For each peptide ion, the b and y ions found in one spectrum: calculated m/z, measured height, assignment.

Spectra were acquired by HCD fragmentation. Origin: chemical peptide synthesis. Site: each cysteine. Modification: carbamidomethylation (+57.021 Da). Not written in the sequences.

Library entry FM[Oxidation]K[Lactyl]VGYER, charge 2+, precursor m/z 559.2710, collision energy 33
175.119 27 y1
295.111 15 b2
304.162 4 y2
312.161 1 y5^2+
412.219 3 y6^2+
467.225 6 y3
485.737 9 y7^2+
495.227 19 b3
524.246 68 y4
594.296 1 b4
623.315 58 y5
823.431 100 y6
970.466 7 y7

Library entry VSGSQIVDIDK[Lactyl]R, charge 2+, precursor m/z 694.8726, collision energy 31
175.119 28 y1
187.108 27 b2
244.129 8 b3
331.161 8 b4
375.235 62 y2
409.224 1 y6^2+
459.220 14 b5
465.766 1 y7^2+
490.262 13 y3
572.304 20 b6
573.312 5 y9^2+
603.346 35 y4
645.338 3 y11^2+
671.372 2 b7
718.373 73 y5
786.399 1 b8
817.441 100 y6
930.525 50 y7
1058.584 13 y8
1145.616 8 y9
1202.638 16 y10
1289.670 7 y11

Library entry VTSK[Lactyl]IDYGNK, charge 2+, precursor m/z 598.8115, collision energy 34
147.113 12 y1
201.123 36 b2
261.156 13 y2
288.155 42 b3
318.177 31 y3
455.237 9 y7^2+
481.241 69 y4
488.271 3 b4
498.753 8 y8^2+
549.277 3 y9^2+
596.267 72 y5
709.352 90 y6
716.383 2 b6
909.468 34 y7
996.500 100 y8
1097.547 38 y9

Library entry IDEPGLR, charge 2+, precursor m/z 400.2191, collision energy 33
175.119 19 y1
221.642 5 y4^2+
229.118 24 b2
288.203 2 y2
345.224 11 y3
358.161 1 b3
442.277 100 y4
571.320 34 y5
625.319 1 b6
686.347 49 y6

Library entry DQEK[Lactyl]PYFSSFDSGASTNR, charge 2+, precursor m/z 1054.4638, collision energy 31
175.119 12 y1
244.093 72 b2
289.162 5 y2
373.135 61 b3
521.233 1 y10^2+
548.279 7 y5
573.251 38 b4
605.300 6 y6
651.288 1 b10^2+
692.332 23 y7
768.342 21 y14^2+
807.359 15 y8
816.347 1 b14^2+
833.368 2 b6
868.400 23 y15^2+
910.386 2 b16^2+
954.428 10 y9
967.408 1 b17^2+
980.436 6 b7
996.950 1 y17^2+
1041.460 26 y10
1128.492 32 y11
1275.560 23 y12
1438.623 5 y13
1535.676 100 y14
1560.649 1 b13
1735.792 4 y15
1864.835 1 y16

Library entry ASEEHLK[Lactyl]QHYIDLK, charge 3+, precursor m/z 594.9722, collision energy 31
147.113 68 y1
159.076 15 b2
260.197 100 y2
288.119 1 b3
326.189 2 y5^2+
334.156 3 b6^2+
375.224 4 y3
488.308 15 y4
554.221 8 b5
558.806 3 y8^2+
566.773 11 b9^2+
615.348 3 y9^2+
648.304 17 b10^2+
651.371 8 y5
667.305 10 b6
683.878 9 y10^2+
704.846 4 b11^2+
748.399 2 y11^2+
762.360 61 b12^2+
788.430 10 y6
812.920 6 y12^2+
867.421 5 b7
916.489 4 y7
995.479 4 b8
1116.605 2 y8
1132.538 4 b9
1229.689 2 y9

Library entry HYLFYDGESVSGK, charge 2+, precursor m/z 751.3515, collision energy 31
147.113 19 y1
204.134 22 y2
291.166 40 y3
301.130 100 b2
390.235 11 y4
414.214 20 b3
420.190 1 b6^2+
448.701 1 b7^2+
477.267 18 y5
513.222 2 b8^2+
556.738 2 b9^2+
561.282 13 b4
601.290 1 y11^2+
606.272 1 b10^2+
606.309 3 y6
649.788 1 b11^2+
663.331 28 y7
682.822 1 y12^2+
724.345 5 b5
778.358 13 y8
839.372 10 b6
896.394 3 b7
941.421 21 y9
1025.436 4 b8
1088.490 31 y10
1112.468 4 b9
1201.573 46 y11
1211.537 1 b10
1298.569 1 b11
1355.590 1 b12
1364.637 14 y12

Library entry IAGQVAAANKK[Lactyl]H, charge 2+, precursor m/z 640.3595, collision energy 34
156.077 35 y1
185.128 39 b2
242.150 15 b3
356.193 58 y2
370.208 39 b4
406.225 6 y7^2+
469.277 12 b5
484.288 11 y3
548.299 18 y10^2+
583.817 23 y11^2+
598.331 14 y4
669.368 27 y5
740.405 36 y6
811.442 100 y7
910.510 47 y8
1095.591 18 y10
1124.642 8 b11
1166.628 7 y11

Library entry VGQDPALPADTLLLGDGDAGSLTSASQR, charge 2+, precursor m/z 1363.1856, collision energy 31
157.097 1 b2
175.119 13 y1
285.156 3 b3
303.178 1 y2
390.210 14 y3
400.183 20 b4
461.247 5 y4
548.279 13 y5
568.273 27 b6
649.326 12 y6
681.357 100 b7
762.410 2 y7
849.442 7 y8
849.446 7 b9
906.464 2 y9
938.966 1 y19^2+
964.473 6 b10
977.501 19 y10
1023.011 12 y21^2+
1065.521 3 b11
1079.553 4 y22^2+
1149.549 19 y12
1163.598 14 y24^2+
1178.605 9 b12
1264.576 8 y13
1321.598 46 y14
1404.773 1 b14
1434.682 14 y15
1461.795 1 b15
1547.766 12 y16
1660.850 4 y17
1748.870 1 b18
1761.898 1 y18
1876.925 2 y19
1876.929 2 b20
1947.962 3 y20

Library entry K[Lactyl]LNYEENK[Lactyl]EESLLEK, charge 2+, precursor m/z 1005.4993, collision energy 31
147.113 30 y1
276.155 27 y2
314.207 35 b2
389.239 12 y3
424.224 11 y7^2+
428.250 100 b3
502.324 4 y4
524.282 4 y8^2+
581.304 6 y9^2+
589.356 17 y5
591.314 29 b4
710.346 5 y11^2+
711.325 11 b10^2+
718.398 23 y6
720.356 6 b5
847.441 29 y7
849.399 19 b6
905.441 13 y14^2+
1161.600 11 y9
1290.642 70 y10
1419.685 7 y11
1582.748 18 y12
1696.791 24 y13

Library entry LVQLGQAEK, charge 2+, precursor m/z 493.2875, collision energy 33
147.113 28 y1
213.160 47 b2
276.155 16 y2
341.218 26 b3
347.193 37 y3
387.211 3 y7^2+
475.251 9 y4
532.273 100 y5
645.357 88 y6
773.415 78 y7
872.484 25 y8

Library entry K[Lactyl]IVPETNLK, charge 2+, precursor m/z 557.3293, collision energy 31
147.113 40 y1
238.147 1 y4^2+
260.197 5 y2
314.207 49 b2
351.195 4 y6^2+
374.240 7 y3
413.276 20 b3
427.735 1 b7^2+
457.271 1 y8^2+
475.287 16 y4
484.277 1 b8^2+
604.330 3 y5
639.371 2 b5
701.383 100 y6
740.419 1 b6
800.451 59 y7
854.462 1 b7
913.535 11 y8
967.546 1 b8

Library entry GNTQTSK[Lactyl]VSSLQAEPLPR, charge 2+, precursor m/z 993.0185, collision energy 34
172.072 10 b2
175.119 17 y1
272.172 18 y2
273.119 11 b3
401.178 4 b4
482.309 61 y4
502.226 5 b5
589.258 4 b6
611.351 10 y5
682.388 16 y6
789.374 5 b7
810.447 23 y7
923.531 15 y8
975.474 20 b9
1010.563 24 y9
1097.595 100 y10
1196.663 64 y11
1396.779 29 y12
1483.812 48 y13
1584.859 36 y14